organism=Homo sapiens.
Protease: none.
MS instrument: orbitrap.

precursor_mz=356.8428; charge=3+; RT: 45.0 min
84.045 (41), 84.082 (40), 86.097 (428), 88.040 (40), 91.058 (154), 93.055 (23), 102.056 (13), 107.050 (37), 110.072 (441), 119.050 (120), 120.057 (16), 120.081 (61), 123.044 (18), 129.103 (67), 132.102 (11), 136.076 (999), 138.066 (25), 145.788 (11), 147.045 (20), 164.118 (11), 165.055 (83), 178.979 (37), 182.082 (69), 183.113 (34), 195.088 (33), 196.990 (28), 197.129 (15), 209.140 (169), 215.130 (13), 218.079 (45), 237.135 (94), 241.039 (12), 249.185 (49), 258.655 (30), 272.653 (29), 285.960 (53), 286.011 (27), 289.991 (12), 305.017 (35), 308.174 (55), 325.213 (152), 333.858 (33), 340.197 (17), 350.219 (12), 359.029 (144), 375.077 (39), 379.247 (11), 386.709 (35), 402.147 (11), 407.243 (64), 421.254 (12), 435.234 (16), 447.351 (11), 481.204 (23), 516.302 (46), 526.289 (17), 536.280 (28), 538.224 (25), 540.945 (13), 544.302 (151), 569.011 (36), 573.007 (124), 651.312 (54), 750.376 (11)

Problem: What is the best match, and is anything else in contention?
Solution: HVIGHIDDY
Confidence: confident

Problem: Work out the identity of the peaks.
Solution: 86.097 [Imm-L/I]; 88.040 [Imm-D]; 110.072 [Imm-H]; 136.076 [Imm-Y]; 182.082 [y1]; 195.088 [int(GH)]; 209.140 [a2]; 237.135 [b2]; 272.653 [b5^2+]; 308.174 [int(IGH)]; 350.219 [b3]; 379.247 [a4]; 386.709 [b7^2+]; 407.243 [b4]; 421.254 [int(IGHI)]; 481.204 [int(HIDD)]; 516.302 [a5]; 526.289 [b5-18]; 544.302 [b5]

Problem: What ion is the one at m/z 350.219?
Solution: m/z 350.219 is assigned as b3, that is, the first 3 residues (HVI), charge 1+.

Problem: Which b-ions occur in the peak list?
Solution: b2, b3, b4, b5 and b7.

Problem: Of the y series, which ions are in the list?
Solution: y1.

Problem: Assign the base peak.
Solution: The m/z 136.076 peak is Imm-Y, meaning the immonium ion of tyrosine.